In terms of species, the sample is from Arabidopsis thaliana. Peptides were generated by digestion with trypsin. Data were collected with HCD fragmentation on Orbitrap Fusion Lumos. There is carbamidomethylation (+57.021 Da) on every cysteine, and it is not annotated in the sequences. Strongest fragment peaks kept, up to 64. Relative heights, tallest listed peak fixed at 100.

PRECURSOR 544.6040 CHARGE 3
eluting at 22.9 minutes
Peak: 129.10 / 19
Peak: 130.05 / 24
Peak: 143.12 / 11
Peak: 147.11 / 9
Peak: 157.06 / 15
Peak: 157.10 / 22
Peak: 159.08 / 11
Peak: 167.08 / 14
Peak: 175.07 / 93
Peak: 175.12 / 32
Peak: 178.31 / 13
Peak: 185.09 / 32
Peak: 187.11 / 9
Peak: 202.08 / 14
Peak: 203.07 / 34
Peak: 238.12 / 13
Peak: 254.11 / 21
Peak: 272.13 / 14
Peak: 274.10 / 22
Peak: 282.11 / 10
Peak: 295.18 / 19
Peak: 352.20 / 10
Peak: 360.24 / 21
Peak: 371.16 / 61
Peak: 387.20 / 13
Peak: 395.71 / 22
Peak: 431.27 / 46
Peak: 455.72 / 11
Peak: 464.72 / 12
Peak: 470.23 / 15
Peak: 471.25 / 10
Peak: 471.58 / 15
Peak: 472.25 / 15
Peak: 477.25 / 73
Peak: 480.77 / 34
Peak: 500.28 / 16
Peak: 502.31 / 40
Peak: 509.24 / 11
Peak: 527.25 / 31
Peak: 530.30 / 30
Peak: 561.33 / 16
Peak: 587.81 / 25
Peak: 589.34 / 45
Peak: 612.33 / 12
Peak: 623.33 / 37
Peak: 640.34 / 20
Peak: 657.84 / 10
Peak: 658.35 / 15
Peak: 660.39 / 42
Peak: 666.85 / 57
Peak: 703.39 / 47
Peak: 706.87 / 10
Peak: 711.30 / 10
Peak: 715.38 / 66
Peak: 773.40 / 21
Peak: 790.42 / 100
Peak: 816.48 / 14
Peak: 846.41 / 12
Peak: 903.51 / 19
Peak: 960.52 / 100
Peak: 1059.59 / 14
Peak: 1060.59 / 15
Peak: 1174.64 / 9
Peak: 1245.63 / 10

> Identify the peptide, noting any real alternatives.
{"DSPSADVGLSNSAAGKR": "secure, 99%"}

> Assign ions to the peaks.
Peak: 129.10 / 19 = VG-28 internal
Peak: 130.05 / 24 = ?
Peak: 143.12 / 11 = ?
Peak: 147.11 / 9 = ?
Peak: 157.06 / 15 = ?
Peak: 157.10 / 22 = VG internal
Peak: 159.08 / 11 = SA internal
Peak: 167.08 / 14 = SP-18 internal
Peak: 175.07 / 93 = a2
Peak: 175.12 / 32 = y1
Peak: 178.31 / 13 = ?
Peak: 185.09 / 32 = SP internal
Peak: 187.11 / 9 = ?
Peak: 202.08 / 14 = SN internal
Peak: 203.07 / 34 = b2
Peak: 238.12 / 13 = ?
Peak: 254.11 / 21 = ?
Peak: 272.13 / 14 = a3
Peak: 274.10 / 22 = SAD internal
Peak: 282.11 / 10 = b3-18
Peak: 295.18 / 19 = y6^2
Peak: 352.20 / 10 = y7^2
Peak: 360.24 / 21 = y3
Peak: 371.16 / 61 = PSAD internal
Peak: 387.20 / 13 = y8-17^2
Peak: 395.71 / 22 = y8^2
Peak: 431.27 / 46 = y4
Peak: 455.72 / 11 = ?
Peak: 464.72 / 12 = ?
Peak: 470.23 / 15 = PSADV internal
Peak: 471.25 / 10 = ?
Peak: 471.58 / 15 = ?
Peak: 472.25 / 15 = ?
Peak: 477.25 / 73 = y15^3
Peak: 480.77 / 34 = y10^2
Peak: 500.28 / 16 = ?
Peak: 502.31 / 40 = y5
Peak: 509.24 / 11 = ?
Peak: 527.25 / 31 = PSADVG internal
Peak: 530.30 / 30 = y11^2
Peak: 561.33 / 16 = ?
Peak: 587.81 / 25 = y12^2
Peak: 589.34 / 45 = y6
Peak: 612.33 / 12 = ?
Peak: 623.33 / 37 = y13^2
Peak: 640.34 / 20 = ?
Peak: 657.84 / 10 = y14-18^2
Peak: 658.35 / 15 = y14-18^2 13C
Peak: 660.39 / 42 = ?
Peak: 666.85 / 57 = y14^2
Peak: 703.39 / 47 = y7
Peak: 706.87 / 10 = y15-17^2
Peak: 711.30 / 10 = ?
Peak: 715.38 / 66 = y15^2
Peak: 773.40 / 21 = y8-17
Peak: 790.42 / 100 = y8
Peak: 816.48 / 14 = ?
Peak: 846.41 / 12 = ?
Peak: 903.51 / 19 = y9
Peak: 960.52 / 100 = y10
Peak: 1059.59 / 14 = y11
Peak: 1060.59 / 15 = y11 13C
Peak: 1174.64 / 9 = ?
Peak: 1245.63 / 10 = ?